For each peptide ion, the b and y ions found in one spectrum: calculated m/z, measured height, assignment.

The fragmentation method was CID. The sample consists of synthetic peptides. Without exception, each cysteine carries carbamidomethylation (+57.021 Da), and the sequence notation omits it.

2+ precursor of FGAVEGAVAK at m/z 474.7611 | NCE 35
- 147.1128 | 0.019 y1
- 205.0972 | 0.392 b2
- 218.1499 | 0.058 y2
- 223.1421 | 0.001 y5^2+
- 276.1343 | 0.443 b3
- 287.6634 | 0.001 y6^2+
- 317.2183 | 0.045 y3
- 337.1976 | 0.011 y7^2+
- 372.7162 | 0.053 y8^2+
- 375.2027 | 0.248 b4
- 388.2554 | 0.035 y4
- 401.2269 | 0.008 y9^2+
- 445.2769 | 0.388 y5
- 504.2453 | 0.107 b5
- 561.2667 | 0.010 b6
- 574.3195 | 1.000 y6
- 632.3038 | 0.028 b7
- 673.3879 | 0.567 y7
- 731.3723 | 0.053 b8
- 744.4250 | 0.411 y8
- 801.4465 | 0.237 y9
- 802.4094 | 0.141 b9

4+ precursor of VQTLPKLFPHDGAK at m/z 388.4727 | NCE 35
- 138.0893 | 0.001 y3^2+
- 147.1128 | 0.017 y1
- 176.4239 | 0.001 y5^3+
- 208.7749 | 0.001 y6^3+
- 218.1499 | 0.002 y2
- 228.1343 | 0.105 b2
- 264.1323 | 0.010 y5^2+
- 275.1714 | 0.055 y3
- 295.4923 | 0.009 y8^3+
- 312.6586 | 0.047 y6^2+
- 329.1819 | 0.008 b3
- 334.2105 | 0.007 b6^2+
- 338.1907 | 0.004 y9^3+
- 370.5416 | 0.170 y10^3+
- 390.1983 | 0.002 y4
- 390.7525 | 0.002 b7^2+
- 408.2363 | 0.026 y11^3+
- 426.2398 | 0.023 b11^3+
- 441.9188 | 0.009 y12^3+
- 442.2660 | 1.000 b4
- 445.2469 | 0.013 b12^3+
- 464.2867 | 0.008 b8^2+
- 484.6050 | 0.193 y13^3+
- 506.7823 | 0.012 y9^2+
- 512.8131 | 0.001 b9^2+
- 527.2573 | 0.017 y5
- 539.3188 | 0.003 b5
- 555.3087 | 0.356 y10^2+
- 581.3426 | 0.009 b10^2+
- 611.8508 | 0.025 y11^2+
- 624.3100 | 0.059 y6
- 638.8561 | 0.001 b11^2+
- 662.3746 | 0.009 y12^2+
- 667.3668 | 0.007 b12^2+
- 667.4138 | 0.007 b6
- 726.4039 | 0.001 y13^2+
- 771.3784 | 0.007 y7
- 780.4978 | 0.001 b7
- 884.4625 | 0.011 y8
- 927.5662 | 0.001 b8
- 1012.5574 | 0.001 y9
- 1161.6779 | 0.001 b10

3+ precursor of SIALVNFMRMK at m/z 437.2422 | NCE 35
- 139.5803 | 0.001 y2^2+
- 147.1128 | 0.013 y1
- 201.1234 | 1.000 b2
- 272.1605 | 0.122 b3
- 278.1533 | 0.003 y2
- 283.1511 | 0.004 y4^2+
- 356.6853 | 0.019 y5^2+
- 385.2445 | 0.066 b4
- 413.7068 | 0.042 y6^2+
- 463.2410 | 0.333 y7^2+
- 484.3130 | 0.015 b5
- 516.7866 | 0.013 b9^2+
- 519.7830 | 0.386 y8^2+
- 565.2949 | 0.012 y4
- 582.3068 | 0.007 b10^2+
- 598.3559 | 0.010 b6
- 611.8436 | 0.075 y10^2+
- 712.3633 | 0.004 y5
- 745.4243 | 0.005 b7
- 826.4062 | 0.005 y6
- 925.4747 | 0.001 y7

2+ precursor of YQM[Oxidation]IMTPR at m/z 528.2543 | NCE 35
- 175.1190 | 0.025 y1
- 272.1717 | 0.203 y2
- 292.1292 | 0.426 b2
- 309.1756 | 0.002 y5^2+
- 373.2194 | 0.440 y3
- 382.6933 | 0.026 y6^2+
- 439.1646 | 0.181 b3
- 446.7226 | 0.094 y7^2+
- 504.2599 | 0.368 y4
- 552.2487 | 0.123 b4
- 617.3439 | 0.392 y5
- 683.2891 | 0.189 b5
- 764.3793 | 1.000 y6
- 784.3368 | 0.092 b6
- 881.3896 | 0.005 b7
- 892.4379 | 0.009 y7